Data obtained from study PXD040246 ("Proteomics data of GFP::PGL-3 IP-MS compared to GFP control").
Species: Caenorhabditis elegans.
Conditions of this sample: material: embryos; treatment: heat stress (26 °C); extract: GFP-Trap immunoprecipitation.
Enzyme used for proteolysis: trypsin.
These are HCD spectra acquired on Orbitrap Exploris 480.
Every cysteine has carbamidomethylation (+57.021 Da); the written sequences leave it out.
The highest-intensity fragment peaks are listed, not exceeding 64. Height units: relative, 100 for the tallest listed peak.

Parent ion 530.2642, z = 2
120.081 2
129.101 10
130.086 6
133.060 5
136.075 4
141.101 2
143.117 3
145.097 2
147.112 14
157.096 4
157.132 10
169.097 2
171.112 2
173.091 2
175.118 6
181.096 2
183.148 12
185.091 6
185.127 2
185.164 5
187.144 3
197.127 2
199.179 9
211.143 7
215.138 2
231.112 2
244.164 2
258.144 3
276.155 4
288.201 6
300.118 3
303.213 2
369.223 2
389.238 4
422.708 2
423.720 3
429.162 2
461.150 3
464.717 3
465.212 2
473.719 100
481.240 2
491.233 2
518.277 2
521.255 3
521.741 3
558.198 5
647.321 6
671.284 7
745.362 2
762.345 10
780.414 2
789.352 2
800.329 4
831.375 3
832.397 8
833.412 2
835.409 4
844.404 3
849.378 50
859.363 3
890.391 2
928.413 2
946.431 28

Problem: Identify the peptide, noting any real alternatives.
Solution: {"LPSDEELEK": "firm"}

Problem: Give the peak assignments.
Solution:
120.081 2 n/a
129.101 10 y1-18
130.086 6 y1-17
133.060 5 n/a
136.075 4 n/a
141.101 2 n/a
143.117 3 n/a
145.097 2 n/a
147.112 14 y1
157.096 4 int. PS-28
157.132 10 n/a
169.097 2 n/a
171.112 2 n/a
173.091 2 n/a
175.118 6 n/a
181.096 2 n/a
183.148 12 a2
185.091 6 int. PS
185.127 2 n/a
185.164 5 n/a
187.144 3 n/a
197.127 2 n/a
199.179 9 n/a
211.143 7 b2
215.138 2 n/a
231.112 2 n/a
244.164 2 n/a
258.144 3 y2-18
276.155 4 y2
288.201 6 n/a
300.118 3 int. PSD
303.213 2 n/a
369.223 2 n/a
389.238 4 y3
422.708 2 n/a
423.720 3 n/a
429.162 2 int. PSDE
461.150 3 int. SDEE
464.717 3 y8-18^2+
465.212 2 n/a
473.719 100 y8^2+
481.240 2 n/a
491.233 2 n/a
518.277 2 y4
521.255 3 parent-18^2+
521.741 3 n/a
558.198 5 int. PSDEE
647.321 6 y5
671.284 7 b6
745.362 2 n/a
762.345 10 y6
780.414 2 n/a
789.352 2 n/a
800.329 4 n/a
831.375 3 y7-18
832.397 8 n/a
833.412 2 n/a
835.409 4 n/a
844.404 3 n/a
849.378 50 y7
859.363 3 n/a
890.391 2 n/a
928.413 2 y8-18
946.431 28 y8

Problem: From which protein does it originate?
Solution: Pre-rRNA-processing protein TSR2 homolog (tsr-2, Q2HQJ8), residues 111 to 119.

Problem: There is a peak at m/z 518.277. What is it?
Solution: The ion y4 accounts for m/z 518.277: the last 4 residues (ELEK), charge 1+.